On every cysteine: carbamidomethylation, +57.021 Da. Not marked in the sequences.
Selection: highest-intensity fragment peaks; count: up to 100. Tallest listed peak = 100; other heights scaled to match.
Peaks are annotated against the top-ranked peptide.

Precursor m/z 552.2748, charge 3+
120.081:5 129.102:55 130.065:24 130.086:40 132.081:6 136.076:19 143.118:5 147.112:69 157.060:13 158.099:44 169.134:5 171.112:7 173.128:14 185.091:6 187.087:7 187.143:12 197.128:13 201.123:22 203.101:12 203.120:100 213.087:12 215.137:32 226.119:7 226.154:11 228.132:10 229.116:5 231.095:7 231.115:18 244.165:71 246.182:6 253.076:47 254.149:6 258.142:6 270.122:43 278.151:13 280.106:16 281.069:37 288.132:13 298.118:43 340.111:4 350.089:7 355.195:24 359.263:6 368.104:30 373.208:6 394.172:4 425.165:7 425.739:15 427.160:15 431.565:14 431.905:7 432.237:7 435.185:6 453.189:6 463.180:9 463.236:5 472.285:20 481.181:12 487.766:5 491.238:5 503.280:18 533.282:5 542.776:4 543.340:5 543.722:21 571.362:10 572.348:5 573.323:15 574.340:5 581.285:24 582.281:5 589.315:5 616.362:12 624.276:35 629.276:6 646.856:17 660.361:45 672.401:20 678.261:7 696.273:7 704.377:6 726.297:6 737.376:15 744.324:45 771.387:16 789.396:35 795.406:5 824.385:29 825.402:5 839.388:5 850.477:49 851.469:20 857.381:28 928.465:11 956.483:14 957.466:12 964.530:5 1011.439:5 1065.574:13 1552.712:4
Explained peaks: y1 +K at 147.11; y4 +NIE at 503.28; y5 +L at 616.36; y7 +PH at 850.48; y7²⁺ at 425.74; y8 +N at 964.53; y9 +T at 1065.57; y9²⁺ at 533.28; b2 +MV at 231.12; y1-H2O at 129.10; y1-NH3 at 130.09; y2-H2O at 258.14; a2 at 203.12
Leading candidate: MVETETNPHLNIEK
Match confidence: 99%
Other candidates: none
Elemental formula: C70H115N19O25S
Precursor error: -0.4 ppm
Backbone bonds with an ion: 7 of 13
Protein: Putative uncharacterized protein YHR045W (YHR045W, P38775)
Protein positions: 489-502
Residues whose order the peaks leave open: M1-V2, E3-E5, P8-H9, N11-E13

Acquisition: The sample derives from Saccharomyces cerevisiae. The digesting enzyme was trypsin. Recorded with HCD fragmentation (instrument: Q Exactive).